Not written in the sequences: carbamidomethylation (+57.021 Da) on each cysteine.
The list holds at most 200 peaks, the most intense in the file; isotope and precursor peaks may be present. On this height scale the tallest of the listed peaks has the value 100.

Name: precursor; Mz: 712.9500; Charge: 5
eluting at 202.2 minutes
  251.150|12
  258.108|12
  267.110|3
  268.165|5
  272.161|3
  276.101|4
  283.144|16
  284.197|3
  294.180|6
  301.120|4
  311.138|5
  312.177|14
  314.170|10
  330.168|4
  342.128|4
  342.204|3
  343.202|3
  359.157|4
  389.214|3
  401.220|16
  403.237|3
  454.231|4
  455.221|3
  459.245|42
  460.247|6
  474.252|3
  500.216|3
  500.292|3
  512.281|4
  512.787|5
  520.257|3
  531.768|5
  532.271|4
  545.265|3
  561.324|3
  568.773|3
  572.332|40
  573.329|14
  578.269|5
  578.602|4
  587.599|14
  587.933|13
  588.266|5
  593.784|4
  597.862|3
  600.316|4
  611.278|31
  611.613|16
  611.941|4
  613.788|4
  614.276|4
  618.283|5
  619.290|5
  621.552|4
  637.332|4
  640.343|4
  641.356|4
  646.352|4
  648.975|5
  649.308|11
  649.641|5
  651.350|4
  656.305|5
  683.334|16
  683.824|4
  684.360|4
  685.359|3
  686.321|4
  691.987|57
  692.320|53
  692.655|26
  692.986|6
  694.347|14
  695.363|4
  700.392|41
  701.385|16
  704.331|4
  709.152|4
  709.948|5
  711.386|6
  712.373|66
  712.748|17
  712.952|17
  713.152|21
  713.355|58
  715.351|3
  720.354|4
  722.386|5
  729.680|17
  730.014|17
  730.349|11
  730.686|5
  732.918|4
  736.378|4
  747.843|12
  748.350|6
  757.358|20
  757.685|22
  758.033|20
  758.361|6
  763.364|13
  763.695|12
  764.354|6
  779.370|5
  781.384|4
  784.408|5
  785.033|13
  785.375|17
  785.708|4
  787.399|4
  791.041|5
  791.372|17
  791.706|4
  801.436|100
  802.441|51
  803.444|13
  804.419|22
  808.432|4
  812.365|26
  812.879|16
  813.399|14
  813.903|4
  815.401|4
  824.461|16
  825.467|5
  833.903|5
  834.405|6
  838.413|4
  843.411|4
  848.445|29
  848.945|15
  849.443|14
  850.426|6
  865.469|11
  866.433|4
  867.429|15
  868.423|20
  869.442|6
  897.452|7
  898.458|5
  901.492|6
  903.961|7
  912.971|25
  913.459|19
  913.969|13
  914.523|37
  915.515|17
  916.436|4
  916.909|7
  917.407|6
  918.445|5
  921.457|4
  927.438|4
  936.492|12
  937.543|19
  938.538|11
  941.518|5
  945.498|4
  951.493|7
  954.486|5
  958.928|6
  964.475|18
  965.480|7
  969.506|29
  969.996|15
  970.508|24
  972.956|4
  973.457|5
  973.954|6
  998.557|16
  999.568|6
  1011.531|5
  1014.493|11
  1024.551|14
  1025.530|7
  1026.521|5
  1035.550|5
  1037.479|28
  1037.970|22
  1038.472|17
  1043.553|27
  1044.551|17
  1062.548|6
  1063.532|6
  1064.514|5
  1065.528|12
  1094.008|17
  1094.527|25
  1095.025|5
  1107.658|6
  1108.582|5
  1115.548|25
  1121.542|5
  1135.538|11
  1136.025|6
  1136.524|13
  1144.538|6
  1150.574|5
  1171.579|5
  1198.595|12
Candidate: HLNRPTLDDSSEEEHAIEITTQ(+0.98)EITQLFHR
Posterior probability: 0.75
Also possible: HLNRPTLDDSSEEEHAIEITTQEITQLFHR selected as M+1 0.25
Precursor neutral mass: 3559.714 Da
Peaks accounted for for the first candidate: y6 801.436 | p⁵⁺+2i 713.355 | b18³⁺ 691.987 | b18³⁺+i 692.320 | y6+i 802.441 | y3 459.245 | y5 700.392 | y4 572.332 | y7 914.523 | b16³⁺ 611.278 | y16²⁺ 969.506 | b18²⁺ 1037.479 | y8 1043.553 | b14²⁺ 812.365 | b18³⁺+2i 692.655 | p⁵⁺+i 713.152 | b19²⁺ 1094.008 | b19³⁺ 729.680 | b19³⁺+i 730.014 | p⁵⁺ 712.952 | y8+i 1044.551 | y6²⁺ 401.220 | b16³⁺+i 611.613 | b6-H2O 701.385 | b15³⁺ 587.599 | y2 312.177 | b20³⁺ 763.364 | b20-NH3²⁺+i 1136.524 | b15³⁺+i 587.933 | y6+2i 803.444 | b2 251.150 | b20³⁺+i 763.695 | b13²⁺ 747.843 | b19³⁺+2i 730.349 | b20-H2O²⁺ 1135.538 | y14²⁺ 865.469 | internal AIE 314.170 | b13²⁺+i 748.350 | b20-NH3²⁺ 1136.025 | b17²⁺+2i 973.954 | b18³⁺+3i 692.986 | b20²⁺ 1144.538 | y3+i 460.247 | b9²⁺ 531.768 | y6-NH3 784.408 | b15³⁺+2i 588.266 | b17²⁺+i 973.457 | b17³⁺ 648.975 | b19³⁺+3i 730.686 | b17²⁺ 972.956 | internal TLD 330.168 | b9²⁺+i 532.271 | y10²⁺ 637.332 | internal EH 267.110 | b8²⁺ 474.252

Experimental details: Sample: Homo sapiens. Experimental condition: strain: OVISE; material: cultured cells; genotype: ARID1A mutant with tet-inducible wild-type ARID1A; treatment: doxycycline (ARID1A induction); dose: 1 µg/ml; time: 96 h; medium: RPMI 1640 with 10% fetal calf serum. Enzyme used for proteolysis: trypsin. Precursor fragmentation: HCD.